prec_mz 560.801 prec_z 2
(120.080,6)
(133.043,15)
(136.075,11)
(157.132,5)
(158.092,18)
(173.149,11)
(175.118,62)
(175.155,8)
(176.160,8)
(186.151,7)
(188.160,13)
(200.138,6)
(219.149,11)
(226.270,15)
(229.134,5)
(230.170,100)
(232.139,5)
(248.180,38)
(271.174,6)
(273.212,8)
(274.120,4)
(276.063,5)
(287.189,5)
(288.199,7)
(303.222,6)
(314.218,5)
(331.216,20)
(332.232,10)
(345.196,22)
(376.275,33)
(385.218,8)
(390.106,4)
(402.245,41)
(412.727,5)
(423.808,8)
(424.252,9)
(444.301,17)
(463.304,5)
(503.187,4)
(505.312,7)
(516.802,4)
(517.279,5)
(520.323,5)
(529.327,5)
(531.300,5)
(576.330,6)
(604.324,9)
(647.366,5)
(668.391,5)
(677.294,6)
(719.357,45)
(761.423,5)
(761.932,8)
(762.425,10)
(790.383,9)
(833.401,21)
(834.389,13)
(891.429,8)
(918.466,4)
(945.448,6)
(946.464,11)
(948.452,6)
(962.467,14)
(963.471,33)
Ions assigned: y1 = 175.118; y2 = 288.199; y3 = 402.245; y4 = 517.279; y5 = 677.294; y6 = 790.383; b1 = 331.216; b2 = 444.301; b3 = 604.324; b4 = 719.357; b5 = 833.401; y1-NH3 = 158.092; y2-NH3 = 271.174; y3-NH3 = 385.218; a1 = 303.222; a3 = 576.330; internal-C(+57.02)DN = 390.106; internal-LC(+57.02)DN = 503.187; imm C(cam) = 133.043; intact tag = 230.170
Potential peptides:
* (+229.16)-TLC(+57.02)DNLR (confidence 0.99)
Formula: C43[13C]4H82N13[15N]O15S
Theoretical neutral mass: 1119.5909 Da
Cleavages seen: 6 of 6
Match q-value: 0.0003
From protein: Disks large homolog 5 (DLG5, Q8TDM6)
Residues: 542-548
Taxon: Homo sapiens
Observed mass: 1119.587 Da
Order taken from the database: none

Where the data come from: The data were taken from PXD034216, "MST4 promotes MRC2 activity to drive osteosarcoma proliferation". Sample origin: Homo sapiens. The sample: strain: SaOS-2; material: osteosarcoma cells; tmt mix: MST4 overexpression and empty vector control, three replicates each. The proteins had been digested by trypsin. MS/MS on Orbitrap Fusion, fragmentation by HCD.